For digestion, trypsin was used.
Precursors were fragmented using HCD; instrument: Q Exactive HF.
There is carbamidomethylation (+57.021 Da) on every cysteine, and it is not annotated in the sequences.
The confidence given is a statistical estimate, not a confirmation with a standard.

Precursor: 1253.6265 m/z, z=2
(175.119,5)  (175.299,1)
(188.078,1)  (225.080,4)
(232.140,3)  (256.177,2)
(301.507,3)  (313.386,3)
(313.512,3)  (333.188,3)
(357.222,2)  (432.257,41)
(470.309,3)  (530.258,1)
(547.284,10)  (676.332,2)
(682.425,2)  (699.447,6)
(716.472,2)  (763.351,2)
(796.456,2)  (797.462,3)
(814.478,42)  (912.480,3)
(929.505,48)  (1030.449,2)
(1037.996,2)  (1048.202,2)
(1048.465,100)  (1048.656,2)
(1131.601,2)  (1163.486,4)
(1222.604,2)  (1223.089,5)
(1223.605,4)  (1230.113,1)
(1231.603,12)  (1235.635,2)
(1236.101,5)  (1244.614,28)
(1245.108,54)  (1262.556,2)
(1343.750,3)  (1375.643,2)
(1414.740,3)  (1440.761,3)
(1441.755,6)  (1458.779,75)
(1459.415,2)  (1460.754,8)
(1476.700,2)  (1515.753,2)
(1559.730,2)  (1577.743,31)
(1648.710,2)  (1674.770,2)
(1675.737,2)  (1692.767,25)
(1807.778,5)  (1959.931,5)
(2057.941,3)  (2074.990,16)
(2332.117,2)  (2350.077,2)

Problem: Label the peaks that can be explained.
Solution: 175.119 [y(1) +R] | 232.140 [y(2) +G] | 333.188 [y(3) +T] | 432.257 [y(4) +V] | 547.284 [y(5) +D] | 676.332 [y(6) +E] | 763.351 [y(7) +S] | 1048.465 [y(11)] | 1163.486 [y(12) +D] | 1262.556 [y(13) +V] | 1375.643 [y(14) +I] | 1476.700 [y(15) +T] | 1577.743 [y(16) +T] | 1692.767 [y(17) +D] | 1807.778 [y(18) +D] | 256.177 [b(2) +RV] | 357.222 [b(3) +T] | 470.309 [b(4) +I] | 699.447 [b(6) +TK] | 814.478 [b(7) +D] | 929.505 [b(8) +D] | 1131.601 [b(10) +TT] | 1343.750 [b(12) +IV] | 1458.779 [b(13) +D] | 2074.990 [b(20)] | 1037.996 [b(20)^2] | 2332.117 [b(23) +VTG] | 530.258 [y(5)-NH3] | 1030.449 [y(11)-H2O] | 1559.730 [y(16)-H2O] | 1674.770 [y(17)-H2O] | 1675.737 [y(17)-NH3] | 682.425 [b(6)-NH3] | 796.456 [b(7)-H2O] | 797.462 [b(7)-NH3] | 912.480 [b(8)-NH3] | 1440.761 [b(13)-H2O] | 1441.755 [b(13)-NH3] | 2057.941 [b(20)-NH3] | 1244.614 [prec-H2O^2] | 1245.108 [prec-NH3^2]

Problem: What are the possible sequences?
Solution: RVTITKDDTTIVDGGGNSEDVTGR - 0.99

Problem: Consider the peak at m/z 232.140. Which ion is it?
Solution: The signal at m/z 232.140 is annotated y(2): the last 2 residues (GR), charge 1+.

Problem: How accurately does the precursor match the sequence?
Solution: The calculated m/z comes out at 1253.6226, for an error of +3.1 ppm.

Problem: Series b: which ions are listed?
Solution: b2, b3, b4, b6, b7, b8, b10, b12, b13, b20 and b23.

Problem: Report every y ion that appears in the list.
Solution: y1, y2, y3, y4, y5, y6, y7, y11, y12, y13, y14, y15, y16, y17 and y18.